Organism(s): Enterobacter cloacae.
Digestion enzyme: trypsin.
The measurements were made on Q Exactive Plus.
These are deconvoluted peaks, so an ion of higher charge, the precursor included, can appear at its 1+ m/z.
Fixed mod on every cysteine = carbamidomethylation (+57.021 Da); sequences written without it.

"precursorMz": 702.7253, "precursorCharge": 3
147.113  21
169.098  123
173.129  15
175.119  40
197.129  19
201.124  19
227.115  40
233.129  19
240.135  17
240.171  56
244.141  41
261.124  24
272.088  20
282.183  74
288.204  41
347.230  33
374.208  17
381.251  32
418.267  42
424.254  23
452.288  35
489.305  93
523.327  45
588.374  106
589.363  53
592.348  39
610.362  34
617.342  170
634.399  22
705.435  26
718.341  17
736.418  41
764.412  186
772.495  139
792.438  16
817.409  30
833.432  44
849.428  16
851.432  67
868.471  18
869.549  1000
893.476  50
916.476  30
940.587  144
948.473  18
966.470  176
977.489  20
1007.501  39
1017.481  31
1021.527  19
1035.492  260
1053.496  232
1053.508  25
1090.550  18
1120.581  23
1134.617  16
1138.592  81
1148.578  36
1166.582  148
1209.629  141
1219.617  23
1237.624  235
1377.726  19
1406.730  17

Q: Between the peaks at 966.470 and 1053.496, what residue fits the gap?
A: For a gap of 87.026, the match is serine (S), with residue mass 87.032.

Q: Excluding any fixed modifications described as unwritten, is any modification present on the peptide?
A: Yes, list deamidation on N8.

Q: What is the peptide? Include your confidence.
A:
  SRPYLFSN[+0.9840]SLAPAIVAASIK | very high, 99%

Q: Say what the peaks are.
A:
* 869.55 = y9
* 1035.49 = b9-H2O
* 1237.62 = b11
* 1053.50 = b9
* 764.41 = b6
* 966.47 = b8
* 617.34 = b5
* 1166.58 = b10
* 940.59 = y10
* 1209.63 = a11
* 772.50 = y8
* 169.10 = AP internal
* 588.37 = y6
* 489.31 = y5
* 1138.59 = a10
* 282.18 = LAP internal
* 523.33 = PAIVAA internal
* 833.43 = b7-H2O
* 418.27 = y4
* 244.14 = b2
* 736.42 = y15-H2O^2
* 227.12 = b2-NH3
* 1148.58 = b10-H2O
* 452.29 = PAIVA internal
* 347.23 = y3
* 381.25 = PAIV internal
* 261.12 = PY internal
* 1219.62 = b11-H2O
* 147.11 = y1
* 201.12 = y4-NH3^2
* 233.13 = PY-CO internal
* 374.21 = PYL internal
* 240.14 = APA internal

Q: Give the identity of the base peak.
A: m/z 869.549: y9, the last 9 residues (PAIVAASIK), charge 1+.

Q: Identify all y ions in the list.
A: y1, y3, y4, y5, y6, y8, y9 and y10.